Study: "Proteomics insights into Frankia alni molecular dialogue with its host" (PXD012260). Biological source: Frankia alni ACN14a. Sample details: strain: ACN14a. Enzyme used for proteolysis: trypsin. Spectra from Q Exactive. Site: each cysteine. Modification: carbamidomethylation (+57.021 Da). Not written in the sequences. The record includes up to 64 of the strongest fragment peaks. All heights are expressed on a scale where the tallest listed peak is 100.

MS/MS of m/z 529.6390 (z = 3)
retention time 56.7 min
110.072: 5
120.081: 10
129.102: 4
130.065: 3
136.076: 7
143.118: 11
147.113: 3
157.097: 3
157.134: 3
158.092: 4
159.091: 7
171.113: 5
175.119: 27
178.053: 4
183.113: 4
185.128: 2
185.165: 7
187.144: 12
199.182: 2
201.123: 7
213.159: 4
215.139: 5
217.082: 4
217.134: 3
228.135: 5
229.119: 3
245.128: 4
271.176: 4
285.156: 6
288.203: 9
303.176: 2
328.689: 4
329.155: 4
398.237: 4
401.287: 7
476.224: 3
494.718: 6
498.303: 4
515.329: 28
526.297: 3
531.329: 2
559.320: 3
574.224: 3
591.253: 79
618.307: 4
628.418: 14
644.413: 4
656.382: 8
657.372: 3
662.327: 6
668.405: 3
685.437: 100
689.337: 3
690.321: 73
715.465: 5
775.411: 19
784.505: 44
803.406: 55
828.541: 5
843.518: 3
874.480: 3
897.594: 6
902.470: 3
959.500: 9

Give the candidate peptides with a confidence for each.
1. RGDFDVLVGINLLR [near certain]

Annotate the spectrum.
- 685.437: y(6)
- 591.253: b(5)
- 690.321: b(6)
- 803.406: b(7)
- 784.505: y(7)
- 515.329: y(4)
- 175.119: y(1)
- 775.411: a(7)
- 628.418: y(5)
- 143.118: GI-CO internal
- 120.081: F immonium
- 288.203: y(2)
- 959.500: b(9)
- 185.165: VL-CO internal
- 401.287: y(3)
- 285.156: GIN internal
- 897.594: y(8)
- 662.327: a(6)
- 171.113: GI internal
- 228.135: IN internal
- 271.176: y(2)-NH3
- 129.102: VG-CO internal
- 498.303: y(4)-NH3
- 329.155: b(3)
- 158.092: y(1)-NH3
- 213.159: VL internal
- 398.237: GINL internal
- 668.405: y(6)-NH3
- 874.480: a(8)
- 476.224: b(4)
- 574.224: b(5)-NH3
- 902.470: b(8)
- 157.097: VG internal

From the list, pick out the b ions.
b3, b4, b5, b6, b7, b8 and b9.

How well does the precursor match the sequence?
With a calculated m/z of 529.6386, the error comes to +0.7 ppm.

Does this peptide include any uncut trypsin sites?
1, after R1.

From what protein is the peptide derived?
UvrABC system protein B (uvrB, Q0RGY6), residues 521 to 534.